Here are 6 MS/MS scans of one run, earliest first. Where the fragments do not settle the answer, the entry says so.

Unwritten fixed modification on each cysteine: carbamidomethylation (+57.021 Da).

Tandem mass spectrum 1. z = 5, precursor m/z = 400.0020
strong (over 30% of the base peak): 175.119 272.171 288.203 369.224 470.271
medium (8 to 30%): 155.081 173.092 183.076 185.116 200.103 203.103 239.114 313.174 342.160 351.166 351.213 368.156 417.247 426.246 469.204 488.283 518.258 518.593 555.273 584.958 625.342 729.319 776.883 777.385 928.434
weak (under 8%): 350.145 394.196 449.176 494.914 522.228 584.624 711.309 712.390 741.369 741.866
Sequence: ATAAQAHRYPSTDHAELR with an M+1 precursor
Match confidence: high
Other possibilities: none
Modifications: none
Molecular formula: C84H131N29O28
From protein: Histidinol-phosphate aminotransferase (hisC, Q5LNM6)
Residues: 51-68
Peak identities: 175.119 -> y1, 470.271 -> y4-H2O, 288.203 -> y2, 488.283 -> y4, 625.342 -> y5, 173.092 -> b2, 313.174 -> y5 2+, 518.593 -> y13 3+ M+1, 777.385 -> y13 2+ M+1, 584.958 -> y15 3+ M+1, 155.081 -> b2-H2O, 417.247 -> y3, 518.258 -> y13 3+, 776.883 -> y13 2+, 741.866 -> y12 2+ M+1, 741.369 -> y12 2+, 584.624 -> y15 3+

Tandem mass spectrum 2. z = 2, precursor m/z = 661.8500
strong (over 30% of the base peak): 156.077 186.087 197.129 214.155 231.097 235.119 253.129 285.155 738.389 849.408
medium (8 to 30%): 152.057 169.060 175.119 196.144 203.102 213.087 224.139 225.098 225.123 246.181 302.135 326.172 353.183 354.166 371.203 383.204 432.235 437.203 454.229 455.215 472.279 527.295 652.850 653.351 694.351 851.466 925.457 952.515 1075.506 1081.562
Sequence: QIETLPNGVSHK
Match confidence: medium
Other possibilities: none
Peak identities: 738.389 -> y7, 214.155 -> a2, 371.203 -> y3, 1081.562 -> y10, 455.215 -> b4-NH3, 653.351 -> parent-NH3 2+, 652.850 -> parent-H2O 2+, 225.123 -> b2-NH3, 952.515 -> b9, 354.166 -> b3-NH3, 224.139 -> b2-H2O, 353.183 -> b3-H2O, 851.466 -> y8, 454.229 -> b4-H2O, 527.295 -> y5

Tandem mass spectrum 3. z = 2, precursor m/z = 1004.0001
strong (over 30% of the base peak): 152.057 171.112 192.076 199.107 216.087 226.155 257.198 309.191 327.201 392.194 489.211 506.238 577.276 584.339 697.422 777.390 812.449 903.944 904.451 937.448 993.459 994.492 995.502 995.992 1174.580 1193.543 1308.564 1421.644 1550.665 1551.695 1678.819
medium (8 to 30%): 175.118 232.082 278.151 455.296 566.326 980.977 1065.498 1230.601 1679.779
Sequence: TPKKELDEATDSLANNMK with an M+2 precursor
Match confidence: high
Other possibilities: none
Modifications: none
Molecular formula: C83H141N23O32S
From protein: Lipoprotein (SPO3498a, V5UYY2)
Residues: 146-163
Peak identities: 995.502 -> b9-NH3, 226.155 -> PK internal, 327.201 -> b3, 777.390 -> y7, 994.492 -> parent-NH3 2+, 577.276 -> y5, 904.451 -> y16 2+ M+1, 171.112 -> a2, 1193.543 -> y11, 1308.564 -> y12, 257.198 -> KK internal, 506.238 -> y4, 199.107 -> b2, 1421.644 -> y13, 584.339 -> b5, 392.194 -> y3, 489.211 -> y4-NH3, 812.449 -> b7, 993.459 -> y9, 697.422 -> b6, 903.944 -> y16 2+, 309.191 -> b3-H2O, 455.296 -> b4, 566.326 -> b5-H2O, 278.151 -> y2

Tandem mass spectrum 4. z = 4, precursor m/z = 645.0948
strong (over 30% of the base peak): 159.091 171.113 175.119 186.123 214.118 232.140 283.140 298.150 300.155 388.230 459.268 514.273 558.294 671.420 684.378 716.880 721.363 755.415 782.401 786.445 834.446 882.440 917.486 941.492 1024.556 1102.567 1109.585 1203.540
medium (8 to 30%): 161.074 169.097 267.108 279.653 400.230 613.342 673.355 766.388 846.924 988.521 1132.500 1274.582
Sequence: MVKDVAKEFAEPGQLVIYPQGTR with an M+1 precursor
Match confidence: fairly high
Other possibilities: none
Modifications: none
Molecular formula: C116H186N30O34S
From protein: Acyltransferase family protein (SPO0339, Q5LXD2)
Residues: 131-153
Peak identities: 558.294 -> y5, 1102.567 -> b10-NH3, 834.446 -> y7, 721.363 -> y6, 1109.585 -> y20 2+, 175.119 -> y1, 755.415 -> b7-NH3, 283.140 -> PGQ internal, 279.653 -> y5 2+

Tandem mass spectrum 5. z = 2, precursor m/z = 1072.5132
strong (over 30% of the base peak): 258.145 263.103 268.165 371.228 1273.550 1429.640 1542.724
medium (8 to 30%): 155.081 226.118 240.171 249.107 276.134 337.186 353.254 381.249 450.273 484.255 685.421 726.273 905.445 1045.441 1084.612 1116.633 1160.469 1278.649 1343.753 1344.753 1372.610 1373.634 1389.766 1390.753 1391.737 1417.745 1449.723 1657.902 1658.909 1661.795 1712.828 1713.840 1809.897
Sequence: LSGGPAPDTGGWAEGLAGFLDR
Match confidence: low
Other possibilities: none
Peak identities: 258.145 -> b3, 1661.795 -> y16, 1449.723 -> y14

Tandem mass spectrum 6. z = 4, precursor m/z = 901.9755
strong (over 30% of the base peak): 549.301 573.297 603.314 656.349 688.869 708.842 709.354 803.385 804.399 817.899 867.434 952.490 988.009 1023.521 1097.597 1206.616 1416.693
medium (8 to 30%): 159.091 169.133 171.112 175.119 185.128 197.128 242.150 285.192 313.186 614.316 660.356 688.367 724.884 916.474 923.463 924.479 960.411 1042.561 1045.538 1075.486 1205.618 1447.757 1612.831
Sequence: no confident match

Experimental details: The study's record names Alteromonas macleodii and Ruegeria pomeroyi DSS-3. Conditions of this sample: strain: DSS-3; material: cells; medium: glucose + acetate. Proteins were subjected to digestion with trypsin. Data were collected on Orbitrap Fusion.